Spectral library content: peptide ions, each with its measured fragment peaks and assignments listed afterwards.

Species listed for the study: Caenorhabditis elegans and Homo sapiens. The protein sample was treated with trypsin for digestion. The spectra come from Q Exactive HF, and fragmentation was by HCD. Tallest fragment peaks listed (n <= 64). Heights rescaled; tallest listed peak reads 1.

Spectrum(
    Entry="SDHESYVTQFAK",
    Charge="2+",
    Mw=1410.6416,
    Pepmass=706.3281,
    data={
    101.072: (0.214, "imm Q"),
    102.055: (0.178, "imm E"),
    110.072: (1.000, "imm H"),
    112.051: 0.099,
    120.081: (0.613, "imm F"),
    129.102: (0.607, "y1-18"),
    130.087: (0.383, "y1-17"),
    136.063: 0.099,
    136.076: (0.364, "imm Y"),
    147.113: (0.653, "y1"),
    152.057: 0.234,
    156.077: 0.165,
    170.092: 0.154,
    175.119: 0.499,
    181.061: 0.446,
    185.093: 0.130,
    185.165: 0.092,
    187.145: 0.141,
    198.088: 0.100,
    199.071: (0.099, "internal ES-18"),
    199.181: 0.095,
    201.124: (0.195, "y2-17"),
    203.103: 0.166,
    212.103: (0.096, "internal TQ-18"),
    217.082: (0.108, "internal ES"),
    218.149: (0.200, "y2"),
    219.113: (0.099, "internal FA"),
    223.155: 0.130,
    230.113: (0.169, "internal TQ"),
    242.150: 0.104,
    244.165: 0.230,
    245.059: 0.091,
    251.150: 0.121,
    253.092: (0.097, "internal DH"),
    258.144: 0.167,
    262.086: 0.568,
    267.109: (0.173, "internal HE"),
    268.129: 0.104,
    275.171: 0.105,
    280.096: 0.100,
    302.720: 0.119,
    312.155: 0.177,
    322.115: (0.311, "b3-18"),
    330.166: 0.195,
    340.125: (0.413, "b3"),
    346.209: 0.221,
    361.152: 0.106,
    365.218: (0.187, "y3"),
    461.234: 0.216,
    469.170: (0.199, "b4"),
    594.326: (0.127, "y5"),
    605.299: (0.173, "y10^2"),
    642.363: 0.159,
    673.388: 0.109,
    697.327: (0.157, "p-18^2"),
    701.248: (0.091, "b6-18"),
    719.260: (0.090, "b6"),
    818.333: (0.137, "b7"),
    856.461: (0.097, "y7"),
    859.447: 0.231,
    943.489: (0.225, "y8"),
    988.489: 0.103,
    1072.525: (0.187, "y9"),
    1151.546: 0.198
}
)
Confidence in the match: 99%

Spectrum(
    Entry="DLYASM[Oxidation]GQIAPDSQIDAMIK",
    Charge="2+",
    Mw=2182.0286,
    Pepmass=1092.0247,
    data={
    168.065: 0.070,
    171.076: 0.069,
    175.119: 0.115,
    201.123: (0.158, "a2"),
    204.087: 0.112,
    213.087: (0.063, "internal PD"),
    229.118: (0.249, "b2"),
    235.075: (0.106, "internal SM[Oxidation]"),
    235.108: (0.080, "internal YA"),
    253.093: 0.188,
    260.197: (0.129, "y2"),
    294.147: 0.057,
    302.729: 0.055,
    303.177: 0.124,
    309.122: 0.083,
    333.124: (0.112, "internal M[Oxidation]GQ"),
    334.150: 0.088,
    347.161: 0.057,
    352.163: 0.073,
    380.158: 0.078,
    391.238: (0.100, "y3"),
    392.183: (0.300, "b3"),
    420.154: (0.152, "internal SM[Oxidation]GQ"),
    428.174: 0.133,
    439.193: 0.084,
    462.276: (0.202, "y4"),
    463.220: (0.146, "b4"),
    491.193: 0.112,
    505.236: 0.073,
    532.242: (0.075, "b5-18"),
    541.266: (0.133, "internal PDSQI"),
    550.251: (0.071, "b5"),
    552.282: 0.055,
    577.303: (0.230, "y5"),
    601.335: 0.057,
    618.304: 0.057,
    654.247: 0.059,
    656.293: (0.192, "internal PDSQID"),
    658.290: 0.058,
    679.275: (0.061, "b6-18"),
    690.382: (0.106, "y6"),
    697.289: (0.061, "b6"),
    709.319: 0.075,
    727.328: 0.193,
    771.338: 0.080,
    798.371: 0.079,
    858.377: 0.131,
    882.365: (0.082, "b8"),
    905.480: (0.221, "y8"),
    929.403: 0.076,
    947.463: 0.068,
    971.448: 0.081,
    1020.509: (0.058, "y9"),
    1042.485: 0.060,
    1055.484: 0.091,
    1094.542: 0.058,
    1099.524: 0.055,
    1117.557: (1.000, "y10"),
    1188.592: (0.686, "y11"),
    1301.673: (0.250, "y12"),
    1486.757: (0.216, "y14"),
    1487.729: 0.062,
    1566.764: 0.092,
    1633.740: 0.058
}
)
Confidence in the match: 99%

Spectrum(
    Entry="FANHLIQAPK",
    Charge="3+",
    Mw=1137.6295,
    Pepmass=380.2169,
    data={
    84.045: (0.066, "imm Q-17"),
    84.081: (0.151, "imm K-17"),
    86.097: (0.558, "imm L/I"),
    101.071: (0.039, "imm Q"),
    102.055: 0.066,
    106.087: 0.058,
    110.072: (0.151, "imm H"),
    115.087: 0.034,
    120.081: (0.903, "imm F"),
    123.117: 0.024,
    128.082: 0.032,
    129.102: (0.159, "y1-18"),
    130.087: (0.063, "y1-17"),
    136.076: 0.036,
    140.070: 0.024,
    141.065: 0.026,
    142.122: 0.023,
    143.081: 0.027,
    144.065: 0.037,
    147.113: (0.162, "y1"),
    149.071: 0.023,
    157.134: 0.025,
    158.154: 0.029,
    169.097: 0.024,
    169.133: 0.028,
    170.154: 0.687,
    175.119: 0.062,
    183.113: 0.038,
    183.162: 0.029,
    184.170: 1.000,
    185.092: 0.030,
    185.164: 0.041,
    186.087: 0.024,
    189.087: 0.031,
    191.117: (0.042, "a2"),
    197.038: 0.026,
    197.128: 0.038,
    199.180: 0.053,
    201.123: 0.062,
    204.135: 0.024,
    223.054: 0.071,
    226.154: (0.035, "y2-18"),
    232.135: 0.043,
    235.083: 0.025,
    240.079: 0.031,
    244.166: (0.227, "y2"),
    248.161: 0.047,
    252.109: 0.034,
    272.171: 0.030,
    280.111: 0.068,
    305.135: 0.028,
    306.120: 0.026,
    315.202: (0.055, "y3"),
    323.145: (0.072, "internal ANH"),
    365.193: (0.025, "internal NHL"),
    403.748: (0.063, "y7^2"),
    426.234: (0.036, "y4-17"),
    430.277: 0.023,
    436.232: (0.028, "internal ANHL"),
    442.216: 0.066,
    487.775: (0.027, "y9-17^2"),
    500.284: 0.045,
    556.352: 0.049,
    669.431: (0.038, "y6")
}
)
Confidence in the match: 99%

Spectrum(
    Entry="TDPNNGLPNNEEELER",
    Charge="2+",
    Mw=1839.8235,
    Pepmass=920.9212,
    data={
    167.082: 0.019,
    175.119: (0.077, "y1"),
    184.108: (0.029, "internal PN-28"),
    195.077: 0.013,
    212.103: (0.162, "internal PN"),
    217.082: (0.018, "b2"),
    229.094: (0.018, "internal NN"),
    229.130: 0.030,
    282.361: 0.011,
    285.155: (0.019, "internal NGL"),
    286.115: (0.025, "internal NNG"),
    298.151: 0.022,
    304.162: (0.021, "y2"),
    309.120: 0.023,
    314.107: 0.027,
    326.146: (0.105, "internal PNN"),
    327.136: 0.013,
    354.178: 0.013,
    366.141: 0.054,
    382.174: 0.012,
    383.167: (0.118, "internal PNNG"),
    399.200: (0.013, "internal NNGL"),
    400.193: 0.026,
    417.246: (0.039, "y3"),
    434.204: 0.028,
    451.230: 0.063,
    455.190: (0.014, "internal PNNE"),
    462.199: 0.027,
    468.257: 0.089,
    479.227: 0.056,
    496.252: (0.058, "internal PNNGL"),
    498.193: 0.012,
    525.191: (0.018, "b5-17"),
    546.291: (0.037, "y4"),
    554.220: 0.015,
    564.205: 0.015,
    565.265: (0.045, "y9^2"),
    581.233: (0.018, "b6-18"),
    582.216: (0.058, "b6-17"),
    599.244: (0.025, "b6"),
    667.300: 0.017,
    675.332: (0.038, "y5"),
    677.288: 0.022,
    678.276: 0.012,
    694.319: (0.015, "b7-18"),
    695.300: (0.059, "b7-17"),
    712.327: (0.070, "b7"),
    713.304: 0.012,
    795.863: 0.012,
    804.374: (0.053, "y6"),
    812.882: (0.051, "y14^2"),
    918.420: (0.026, "y7"),
    1032.462: (0.031, "y8"),
    1111.508: (0.017, "y9-18"),
    1112.485: (0.063, "y9-17"),
    1129.513: (1.000, "y9"),
    1242.593: (0.051, "y10"),
    1299.618: (0.107, "y11"),
    1396.633: (0.012, "y12-17"),
    1413.656: (0.065, "y12"),
    1527.695: (0.023, "y13"),
    1538.687: 0.022,
    1539.667: 0.013,
    1624.758: (0.015, "y14")
}
)
Confidence in the match: 99%

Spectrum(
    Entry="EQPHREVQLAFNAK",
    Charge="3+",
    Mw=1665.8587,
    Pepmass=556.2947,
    data={
    120.081: (0.519, "imm F"),
    129.066: 1.000,
    129.103: (0.604, "y1-18"),
    130.087: (0.430, "y1-17"),
    136.076: 0.230,
    143.118: 0.109,
    147.077: 0.398,
    147.113: (0.675, "y1"),
    157.134: (0.277, "internal LA-28"),
    159.077: 0.280,
    166.061: 0.095,
    175.119: 0.216,
    185.128: (0.106, "internal LA"),
    187.071: 0.369,
    195.076: 0.093,
    197.129: 0.116,
    200.139: (0.093, "y2-18"),
    201.124: (0.203, "y2-17"),
    212.104: 0.146,
    213.033: 0.551,
    218.150: (0.344, "y2"),
    221.129: 0.251,
    223.071: 0.116,
    228.134: (0.102, "internal VQ"),
    229.119: (0.107, "internal EV"),
    235.118: (0.099, "internal PH"),
    240.098: (0.412, "b2-18"),
    241.083: (0.188, "b2-17"),
    251.151: 0.240,
    258.108: (0.211, "b2"),
    262.145: 0.150,
    286.140: 0.103,
    306.182: 0.097,
    315.167: (0.155, "y3-17"),
    332.193: (0.288, "y3"),
    333.155: (0.102, "internal AFN"),
    374.199: 0.242,
    375.224: 0.101,
    380.181: (0.179, "b6-18^2"),
    398.218: 0.112,
    415.716: 0.100,
    429.716: (0.103, "b7-18^2"),
    430.741: 0.186,
    443.237: 0.113,
    464.918: 0.096,
    466.260: 0.353,
    470.591: (0.172, "y12^3"),
    479.262: (0.238, "y4"),
    493.746: (0.229, "b8-18^2"),
    538.275: 0.115,
    539.287: 0.116,
    550.295: (0.333, "y5"),
    588.336: (0.144, "y10^2"),
    596.813: 0.153,
    648.355: 0.135,
    656.861: (0.222, "y11^2"),
    663.382: (0.159, "y6"),
    696.362: 0.234,
    705.388: (0.801, "y12^2"),
    747.392: (0.137, "internal PHREVQ"),
    825.401: 0.234,
    860.480: 0.125,
    931.506: 0.160,
    1078.577: 0.102
}
)
Confidence in the match: 98%